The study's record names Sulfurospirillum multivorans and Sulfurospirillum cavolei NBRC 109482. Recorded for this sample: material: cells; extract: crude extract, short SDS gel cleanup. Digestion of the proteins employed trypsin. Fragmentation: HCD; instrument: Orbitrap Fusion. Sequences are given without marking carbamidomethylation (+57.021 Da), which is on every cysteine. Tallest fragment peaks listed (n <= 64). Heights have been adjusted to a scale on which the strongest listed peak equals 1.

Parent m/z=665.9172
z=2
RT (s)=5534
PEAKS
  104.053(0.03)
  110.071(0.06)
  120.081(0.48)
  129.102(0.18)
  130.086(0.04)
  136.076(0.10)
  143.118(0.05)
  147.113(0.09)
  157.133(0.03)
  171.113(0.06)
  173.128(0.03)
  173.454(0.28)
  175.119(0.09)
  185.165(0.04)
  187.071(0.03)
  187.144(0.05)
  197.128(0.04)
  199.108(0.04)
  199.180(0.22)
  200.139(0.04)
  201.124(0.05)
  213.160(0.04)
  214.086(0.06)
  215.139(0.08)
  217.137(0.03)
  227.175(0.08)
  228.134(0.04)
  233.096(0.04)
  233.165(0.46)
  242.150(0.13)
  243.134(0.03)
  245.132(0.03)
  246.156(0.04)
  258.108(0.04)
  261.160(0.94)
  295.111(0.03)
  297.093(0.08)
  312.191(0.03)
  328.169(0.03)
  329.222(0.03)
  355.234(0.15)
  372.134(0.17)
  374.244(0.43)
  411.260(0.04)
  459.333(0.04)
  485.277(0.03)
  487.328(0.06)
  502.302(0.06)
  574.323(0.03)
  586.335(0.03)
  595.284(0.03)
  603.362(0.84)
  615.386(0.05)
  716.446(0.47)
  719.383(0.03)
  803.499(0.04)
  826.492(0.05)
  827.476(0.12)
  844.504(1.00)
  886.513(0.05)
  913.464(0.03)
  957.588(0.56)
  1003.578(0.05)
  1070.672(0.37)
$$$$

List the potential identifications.
LFLIQLPLFAR
Estimated confidence: firm
Not ruled out: none close

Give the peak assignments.
175.119 -> y1+ | 246.156 -> y2+ | 603.362 -> y5+ | 716.446 -> y6+ | 844.504 -> y7+ | 957.588 -> y8+ | 1070.672 -> y9+ | 261.160 -> b2+ | 374.244 -> b3+ | 487.328 -> b4+ | 615.386 -> b5+ | 586.335 -> y5-NH3+ | 827.476 -> y7-NH3+ | 233.165 -> a2+ | 459.333 -> a4+ | 199.180 -> LI-CO internal | 227.175 -> LI internal | 242.150 -> IQ internal | 355.234 -> LIQ internal | 502.302 -> FLIQ internal | 120.081 -> immonium F

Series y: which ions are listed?
y1, y2, y5, y6, y7, y8 and y9.

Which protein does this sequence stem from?
UDP-glucose 4-epimerase (SMUL_2467, A0AA86APW7, Sulfurospirillum multivorans), residues 226 to 236.

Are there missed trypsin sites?
No missed cleavages.

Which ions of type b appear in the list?
b2, b3, b4 and b5.